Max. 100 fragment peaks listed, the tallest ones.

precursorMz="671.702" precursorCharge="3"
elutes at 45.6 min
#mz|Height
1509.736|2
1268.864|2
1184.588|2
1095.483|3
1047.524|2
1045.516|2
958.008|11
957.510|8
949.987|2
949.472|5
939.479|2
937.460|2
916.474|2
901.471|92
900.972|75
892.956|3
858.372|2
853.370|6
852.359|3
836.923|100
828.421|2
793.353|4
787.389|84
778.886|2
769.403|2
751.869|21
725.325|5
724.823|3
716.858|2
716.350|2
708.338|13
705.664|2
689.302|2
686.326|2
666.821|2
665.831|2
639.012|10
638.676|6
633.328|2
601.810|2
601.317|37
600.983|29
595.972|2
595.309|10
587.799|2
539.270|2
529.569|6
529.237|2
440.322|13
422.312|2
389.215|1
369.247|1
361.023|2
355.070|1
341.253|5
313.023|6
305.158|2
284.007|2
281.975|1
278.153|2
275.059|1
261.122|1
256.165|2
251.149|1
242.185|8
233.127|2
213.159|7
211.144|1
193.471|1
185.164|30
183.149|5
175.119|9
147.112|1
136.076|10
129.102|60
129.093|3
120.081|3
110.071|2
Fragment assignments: 120.08 is imm(F) | 136.08 is imm(Y) | 175.12 is y1+ | 185.16 is a2+ | 213.16 is b2+ | 242.19 is int. LK | 305.16 is y2-NH3+ | 341.25 is b3+ | 422.31 is b4-H2O+ | 440.32 is b4+ | 600.98 is y15+++ | 601.32 is y15+++ iso1 | 638.68 is y16+++ | 639.01 is y16+++ iso1 | 665.83 is y10++ | 716.35 is y11++ | 716.86 is y11++ iso1 | 751.87 is y12++ | 769.40 is y6+ | 778.89 is y13-NH3++ | 787.39 is y13++ | 828.42 is y14-NH3++ | 836.92 is y14++ | 900.97 is y15++ | 901.47 is y15++ iso1 | 916.47 is y7+ | 957.51 is y16++ | 958.01 is y16++ iso1 | 1045.52 is y8+ | 1184.59 is y9-NH3+
Suggested sequence: VLKVAATEREFGNYLFR
Reliability: very strong
Modified residues: none
Cleavages seen: 11 of 16
Taxon: Homo sapiens

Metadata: Taxon: Homo sapiens. Proteolysis: trypsin. Fragmented using HCD.